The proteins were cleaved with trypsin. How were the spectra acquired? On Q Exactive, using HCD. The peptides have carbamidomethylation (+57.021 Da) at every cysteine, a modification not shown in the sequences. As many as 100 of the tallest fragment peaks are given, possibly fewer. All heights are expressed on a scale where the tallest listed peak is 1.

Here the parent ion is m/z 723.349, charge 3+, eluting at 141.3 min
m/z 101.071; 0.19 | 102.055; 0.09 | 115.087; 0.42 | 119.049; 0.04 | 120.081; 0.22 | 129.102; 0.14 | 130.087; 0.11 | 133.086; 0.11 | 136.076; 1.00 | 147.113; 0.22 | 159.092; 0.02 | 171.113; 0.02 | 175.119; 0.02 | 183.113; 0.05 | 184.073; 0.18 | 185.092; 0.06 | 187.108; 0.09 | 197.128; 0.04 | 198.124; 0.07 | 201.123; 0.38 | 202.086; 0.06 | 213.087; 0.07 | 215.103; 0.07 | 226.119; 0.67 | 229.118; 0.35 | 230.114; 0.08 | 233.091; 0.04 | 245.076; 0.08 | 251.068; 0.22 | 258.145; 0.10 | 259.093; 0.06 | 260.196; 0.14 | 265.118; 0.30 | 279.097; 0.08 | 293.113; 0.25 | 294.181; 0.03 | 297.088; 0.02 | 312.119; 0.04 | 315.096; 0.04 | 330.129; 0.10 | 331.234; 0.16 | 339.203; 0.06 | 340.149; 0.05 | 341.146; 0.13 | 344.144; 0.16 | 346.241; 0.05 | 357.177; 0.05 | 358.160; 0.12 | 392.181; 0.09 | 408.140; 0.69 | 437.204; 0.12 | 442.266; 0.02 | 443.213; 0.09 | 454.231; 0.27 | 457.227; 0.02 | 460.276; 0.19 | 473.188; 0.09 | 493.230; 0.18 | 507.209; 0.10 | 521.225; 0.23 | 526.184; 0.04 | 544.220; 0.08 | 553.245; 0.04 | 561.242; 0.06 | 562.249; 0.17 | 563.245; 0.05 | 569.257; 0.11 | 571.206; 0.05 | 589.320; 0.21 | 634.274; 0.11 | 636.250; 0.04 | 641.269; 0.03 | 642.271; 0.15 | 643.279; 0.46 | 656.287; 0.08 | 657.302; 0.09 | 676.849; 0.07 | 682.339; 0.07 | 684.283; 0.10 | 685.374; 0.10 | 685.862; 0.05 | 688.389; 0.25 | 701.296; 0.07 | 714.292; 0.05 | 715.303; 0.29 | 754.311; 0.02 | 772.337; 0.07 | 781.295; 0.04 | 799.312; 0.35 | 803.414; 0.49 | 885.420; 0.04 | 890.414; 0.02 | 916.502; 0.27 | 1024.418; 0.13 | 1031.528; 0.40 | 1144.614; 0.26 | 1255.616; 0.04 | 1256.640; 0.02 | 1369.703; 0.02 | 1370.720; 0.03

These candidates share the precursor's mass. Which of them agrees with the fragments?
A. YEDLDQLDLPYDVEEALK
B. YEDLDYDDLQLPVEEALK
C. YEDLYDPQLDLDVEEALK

Answer: C

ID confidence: 0.99
Matched peaks: 147.113: y_1, 260.196: y_2, 331.234: y_3, 460.276: y_4, 589.320: y_5, 688.389: y_6, 803.414: y_7, 916.502: y_8, 1031.528: y_9, 1144.614: y_10, 1369.703: y_12, 685.374: y_12²⁺, 293.113: b_2, 408.140: b_3, 521.225: b_4, 684.283: b_5, 799.312: b_6, 1024.418: b_8, 129.102: y_1-H2O, 130.087: y_1-NH3, 442.266: y_4-H2O, 676.849: y_12-NH3²⁺, 781.295: b_6-H2O, 265.118: a_2, 493.230: a_4, 185.092: int. DP-CO, 187.108: int. DV-CO, 198.124: int. PQ-CO, 201.123: int. DL-CO, 213.087: int. DP, 215.103: int. DV, 226.119: int. PQ, 229.118: int. DL, 245.076: int. ED, 259.093: int. EE, 279.097: int. YD, 312.119: int. EEA-H2O, 330.129: int. EEA, 339.203: int. PQL, 340.149: int. EDL-H2O, 341.146: int. DPQ, 344.144: int. DLD, 357.177: int. QLD, 358.160: int. EDL, 392.181: int. DLY, 443.213: int. DLDV, 454.231: int. DPQL, 457.227: int. LDLD, 473.188: int. DVEE, 507.209: int. DLYD, 682.339: int. PQLDLD, 101.071: Imm-Q, 102.055: Imm-E, 136.076: Imm-Y